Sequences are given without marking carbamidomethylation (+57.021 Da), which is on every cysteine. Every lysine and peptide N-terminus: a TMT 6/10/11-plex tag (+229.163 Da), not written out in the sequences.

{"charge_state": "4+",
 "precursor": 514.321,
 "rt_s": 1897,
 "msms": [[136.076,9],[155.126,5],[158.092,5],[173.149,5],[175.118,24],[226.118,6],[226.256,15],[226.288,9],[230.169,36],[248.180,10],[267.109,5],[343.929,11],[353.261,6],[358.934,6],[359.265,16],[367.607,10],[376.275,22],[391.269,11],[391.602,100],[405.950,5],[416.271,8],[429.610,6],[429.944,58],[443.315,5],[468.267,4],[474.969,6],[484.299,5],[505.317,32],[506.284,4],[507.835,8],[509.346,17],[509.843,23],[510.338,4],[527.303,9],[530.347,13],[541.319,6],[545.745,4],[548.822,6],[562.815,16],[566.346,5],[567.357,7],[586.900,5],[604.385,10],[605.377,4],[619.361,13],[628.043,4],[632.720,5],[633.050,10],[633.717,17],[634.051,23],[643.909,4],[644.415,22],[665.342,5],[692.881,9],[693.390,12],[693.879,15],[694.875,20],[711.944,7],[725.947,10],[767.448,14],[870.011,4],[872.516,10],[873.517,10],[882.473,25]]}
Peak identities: 391.602 b4+++, 429.944 b5+++, 230.169 cleaved tag, 505.317 y2+, 882.473 y5+, 376.275 y1+, 644.415 b5++, 767.448 y4+, 604.385 y3+, 725.947 b6++, 136.076 immonium Y, 353.261 b3+++, 586.900 b4++, 484.299 b6+++
Suggested sequence: KKIN[Deamidated]DYVEK 95%
Modified residues: deamidation on N4; Elemental formula: C83[13C]16H164N16[15N]4O25; Theoretical neutral mass: 2053.2595 Da; Matched intensity: 43%; Cleavages seen: 6 of 8; Source protein: Alpha-1-antiproteinase (SERPINA1, P34955); Protein's organism: Bos taurus; Neutral mass: 2053.255 Da

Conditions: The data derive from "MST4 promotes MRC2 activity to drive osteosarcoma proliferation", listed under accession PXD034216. Sampled organism(s): Homo sapiens. The sample: strain: SaOS-2; material: osteosarcoma cells; tmt mix: MST4 overexpression and empty vector control, three replicates each. For digestion, trypsin was used. Instrument: Orbitrap Fusion; fragmentation: HCD.